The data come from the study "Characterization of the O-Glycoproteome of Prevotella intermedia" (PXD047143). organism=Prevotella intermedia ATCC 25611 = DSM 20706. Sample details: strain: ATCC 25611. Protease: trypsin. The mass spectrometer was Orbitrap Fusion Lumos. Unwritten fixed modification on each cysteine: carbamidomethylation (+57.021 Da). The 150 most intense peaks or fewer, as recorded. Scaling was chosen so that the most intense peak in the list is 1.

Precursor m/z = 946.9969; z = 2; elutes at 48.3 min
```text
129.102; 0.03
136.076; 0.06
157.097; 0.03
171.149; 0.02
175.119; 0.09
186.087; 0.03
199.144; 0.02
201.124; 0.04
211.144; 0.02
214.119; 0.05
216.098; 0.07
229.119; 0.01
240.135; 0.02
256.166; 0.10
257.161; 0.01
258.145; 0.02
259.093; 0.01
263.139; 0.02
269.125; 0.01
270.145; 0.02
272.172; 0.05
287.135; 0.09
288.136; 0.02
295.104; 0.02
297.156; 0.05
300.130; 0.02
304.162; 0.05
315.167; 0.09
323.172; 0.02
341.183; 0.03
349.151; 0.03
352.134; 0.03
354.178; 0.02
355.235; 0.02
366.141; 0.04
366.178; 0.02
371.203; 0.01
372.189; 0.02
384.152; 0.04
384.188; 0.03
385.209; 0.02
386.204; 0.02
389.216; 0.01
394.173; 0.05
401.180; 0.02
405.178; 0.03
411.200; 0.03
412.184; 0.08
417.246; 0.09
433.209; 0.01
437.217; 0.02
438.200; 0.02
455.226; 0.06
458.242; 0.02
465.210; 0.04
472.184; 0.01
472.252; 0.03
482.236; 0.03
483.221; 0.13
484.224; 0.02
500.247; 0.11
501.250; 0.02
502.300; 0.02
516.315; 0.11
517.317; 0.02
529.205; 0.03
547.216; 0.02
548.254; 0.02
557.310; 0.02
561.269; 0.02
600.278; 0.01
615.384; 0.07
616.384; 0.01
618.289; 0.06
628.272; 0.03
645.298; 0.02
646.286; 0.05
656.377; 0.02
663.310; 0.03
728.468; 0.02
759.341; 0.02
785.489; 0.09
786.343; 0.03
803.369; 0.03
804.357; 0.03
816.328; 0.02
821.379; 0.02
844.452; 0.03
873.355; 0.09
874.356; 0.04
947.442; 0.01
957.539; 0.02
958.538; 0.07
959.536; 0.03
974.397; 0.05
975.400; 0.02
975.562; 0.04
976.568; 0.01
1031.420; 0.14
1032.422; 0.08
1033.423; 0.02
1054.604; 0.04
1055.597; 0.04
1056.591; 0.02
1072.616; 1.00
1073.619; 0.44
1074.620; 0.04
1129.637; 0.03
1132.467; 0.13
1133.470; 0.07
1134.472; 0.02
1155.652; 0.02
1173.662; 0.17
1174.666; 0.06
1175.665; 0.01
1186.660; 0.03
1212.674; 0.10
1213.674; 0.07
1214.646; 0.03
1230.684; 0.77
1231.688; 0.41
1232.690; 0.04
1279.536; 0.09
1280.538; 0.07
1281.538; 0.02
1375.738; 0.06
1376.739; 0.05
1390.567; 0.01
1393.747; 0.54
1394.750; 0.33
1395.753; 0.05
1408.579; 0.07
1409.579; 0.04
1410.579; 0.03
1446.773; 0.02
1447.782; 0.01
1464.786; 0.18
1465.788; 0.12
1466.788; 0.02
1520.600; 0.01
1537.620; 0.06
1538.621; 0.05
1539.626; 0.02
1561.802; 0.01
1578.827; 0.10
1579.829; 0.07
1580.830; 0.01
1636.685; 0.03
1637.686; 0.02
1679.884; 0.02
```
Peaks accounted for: y1 (175.119), y2 (304.162), y3 (417.246), y4 (516.315), y5 (615.384), y6 (728.468), y7 (785.489), y8 (975.562), y9 (1072.616), y10 (1173.662), y11 (1230.684), y12 (1393.747), y13 (1464.786), y14 (1578.827), y15 (1679.884), b3 (214.119), b4 (315.167), b6 (500.247), b7 (663.310), b9 (821.379), y2-NH3 (287.135), y8-NH3 (958.538), y9-H2O (1054.604), y10-H2O (1155.652), y11-H2O (1212.674), y12-H2O (1375.738), y13-H2O (1446.773), y14-NH3 (1561.802), b4-H2O (297.156), b5-H2O (411.200), b5-NH3 (412.184), b6-H2O (482.236), b6-NH3 (483.221), b7-H2O (645.298), b7-NH3 (646.286), b9-H2O (803.369), b9-NH3 (804.357), a6 (472.252), internal GV-CO (129.102), internal GV (157.097), internal VV-CO (171.149), internal NA (186.087), internal VV (199.144), internal VT (201.124), internal TN (216.098), internal GVT-H2O (240.135), internal GVT (258.145), internal PW(+3.99) (288.136), internal NAY (349.151), internal GVTN (372.189), internal VTNA (386.204), internal PW(+3.99)GL (458.242), internal PW(+3.99)GLV (557.310), internal PW(+3.99)GLVV (656.377), immonium Y (136.076), b6-NH3 iso1 (484.224), b6 iso1 (501.250), y4 iso1 (517.317), y5 iso1 (616.384), y8-NH3 iso1 (959.536), y8 iso1 (976.568), y9 iso1 (1073.619), y9 iso2 (1074.620), y10 iso1 (1174.666), y10 iso2 (1175.665), y11-H2O iso1 (1213.674), y11 iso1 (1231.688), y11 iso2 (1232.690), y12-H2O iso1 (1376.739), y12 iso1 (1394.750), y12 iso2 (1395.753), y13-H2O iso1 (1447.782), y13 iso1 (1465.788), y13 iso2 (1466.788), y14 iso1 (1579.829), y14 iso2 (1580.830)
Sequence: GGVTNAYGTPW(+3.99)GLVVLER, 90%
Precursor mass error: +0.0 ppm
Share of listed intensity explained: 73%
Stretches of unproven order: G1-V3